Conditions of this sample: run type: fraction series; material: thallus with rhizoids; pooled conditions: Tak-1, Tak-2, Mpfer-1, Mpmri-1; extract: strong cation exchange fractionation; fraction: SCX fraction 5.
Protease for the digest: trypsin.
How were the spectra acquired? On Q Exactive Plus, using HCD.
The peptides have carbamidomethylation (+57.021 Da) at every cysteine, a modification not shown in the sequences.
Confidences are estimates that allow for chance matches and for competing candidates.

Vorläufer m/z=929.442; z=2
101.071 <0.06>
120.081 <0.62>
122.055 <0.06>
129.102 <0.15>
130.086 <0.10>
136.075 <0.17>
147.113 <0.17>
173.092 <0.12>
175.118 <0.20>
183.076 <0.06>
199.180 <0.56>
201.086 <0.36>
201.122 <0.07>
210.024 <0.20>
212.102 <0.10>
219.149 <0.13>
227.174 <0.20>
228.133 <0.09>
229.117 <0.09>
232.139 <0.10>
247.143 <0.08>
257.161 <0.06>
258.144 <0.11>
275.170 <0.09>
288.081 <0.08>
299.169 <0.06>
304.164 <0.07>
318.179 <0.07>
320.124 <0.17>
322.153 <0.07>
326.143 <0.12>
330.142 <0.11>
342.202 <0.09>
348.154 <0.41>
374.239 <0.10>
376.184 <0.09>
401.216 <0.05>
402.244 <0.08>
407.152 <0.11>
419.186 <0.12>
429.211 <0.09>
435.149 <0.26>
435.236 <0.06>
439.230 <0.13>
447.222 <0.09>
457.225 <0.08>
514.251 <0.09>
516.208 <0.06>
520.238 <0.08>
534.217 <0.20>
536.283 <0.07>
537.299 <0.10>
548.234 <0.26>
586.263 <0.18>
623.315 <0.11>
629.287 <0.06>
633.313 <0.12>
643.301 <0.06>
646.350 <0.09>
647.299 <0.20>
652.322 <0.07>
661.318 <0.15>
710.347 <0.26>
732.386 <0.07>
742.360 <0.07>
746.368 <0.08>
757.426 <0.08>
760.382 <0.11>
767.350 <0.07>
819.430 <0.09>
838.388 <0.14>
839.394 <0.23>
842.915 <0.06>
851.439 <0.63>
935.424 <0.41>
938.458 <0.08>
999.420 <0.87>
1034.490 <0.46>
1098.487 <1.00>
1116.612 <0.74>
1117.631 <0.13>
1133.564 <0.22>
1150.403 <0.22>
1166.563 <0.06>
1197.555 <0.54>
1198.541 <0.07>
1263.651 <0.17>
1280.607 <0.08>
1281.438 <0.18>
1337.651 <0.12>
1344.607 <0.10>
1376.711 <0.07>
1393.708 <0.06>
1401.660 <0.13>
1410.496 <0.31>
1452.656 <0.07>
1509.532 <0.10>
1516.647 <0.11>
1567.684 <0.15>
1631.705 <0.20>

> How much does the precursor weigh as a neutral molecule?
In daltons, 1856.869, from (m/z − 1.00728) × 2.

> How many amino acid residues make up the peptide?
16 residues.

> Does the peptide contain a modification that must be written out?
Yes, this peptide has oxidation on M15.

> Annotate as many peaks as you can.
[(120.08, "imm F"), (175.12, "y1"), (199.18, "a2"), (227.17, "b2"), (288.08, "int(DDG)"), (304.16, "int(GFV)"), (320.12, "int(DGF)"), (322.15, "y2"), (342.20, "b3"), (435.15, "int(DDGF)"), (435.24, "y3"), (457.23, "b4"), (514.25, "b5"), (536.28, "y4"), (623.32, "y5"), (643.30, "b6-18"), (646.35, "y6-64"), (661.32, "b6"), (710.35, "y6"), (732.39, "a7"), (760.38, "b7"), (839.39, "y7"), (935.42, "y8-64"), (999.42, "y8"), (1034.49, "y9-64"), (1098.49, "y9"), (1133.56, "y10-64"), (1197.56, "y10"), (1337.65, "y12-64"), (1344.61, "y11"), (1401.66, "y12"), (1631.71, "y14")]

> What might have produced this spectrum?
IIDDGFVVCESSTIM[Oxidation]R
ID confidence: 0.99

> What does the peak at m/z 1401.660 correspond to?
At m/z 1401.660: y12, corresponding to the last 12 residues (GFVVCESSTIMR), charge 1+.

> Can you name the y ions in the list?
y1, y2, y3, y4, y5, y6, y7, y8, y9, y10, y11, y12 and y14.

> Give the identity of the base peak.
The ion at m/z 1098.487 is y9, corresponding to the last 9 residues (VCESSTIMR), charge 1+.

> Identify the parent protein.
GST N-terminal domain-containing protein (AXG93_2278s1270, A0A176WFM9), residues 60 to 75 (other genes whose proteins hold it: 1).